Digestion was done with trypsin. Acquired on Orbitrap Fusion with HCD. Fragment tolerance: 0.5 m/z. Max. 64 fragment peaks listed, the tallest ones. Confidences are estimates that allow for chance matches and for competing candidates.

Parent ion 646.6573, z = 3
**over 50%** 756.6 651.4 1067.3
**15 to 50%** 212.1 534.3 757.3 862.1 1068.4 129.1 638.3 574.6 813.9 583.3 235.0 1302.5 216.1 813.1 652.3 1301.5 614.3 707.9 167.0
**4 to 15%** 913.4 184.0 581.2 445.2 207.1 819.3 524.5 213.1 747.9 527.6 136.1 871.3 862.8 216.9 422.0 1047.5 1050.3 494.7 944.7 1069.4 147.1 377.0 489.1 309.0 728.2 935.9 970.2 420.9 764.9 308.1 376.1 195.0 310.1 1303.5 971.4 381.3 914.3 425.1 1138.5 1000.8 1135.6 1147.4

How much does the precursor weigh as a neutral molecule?
1936.950 Da. Working: subtract the proton mass 1.00728 from the m/z, then multiply by 3.

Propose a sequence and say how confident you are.
TNPNPLPHPGQQEQQPR
Confidence: almost certain
Runners-up: none found

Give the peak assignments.
216.1 b2
534.3 y9++
651.4 y11++
707.9 y12++
756.6 y13++
813.9 y14++
862.1 y15++
871.3 b8
913.4 y7
914.3 y7 M+1
1067.3 y9
1068.4 y9 M+1
1135.6 b11-H2O
1301.5 y11

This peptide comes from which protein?
3-phosphoinositide-dependent protein kinase 1 (XELAEV_18045254mg, A0A974C027), residues 32 to 48.

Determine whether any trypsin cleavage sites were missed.
None present.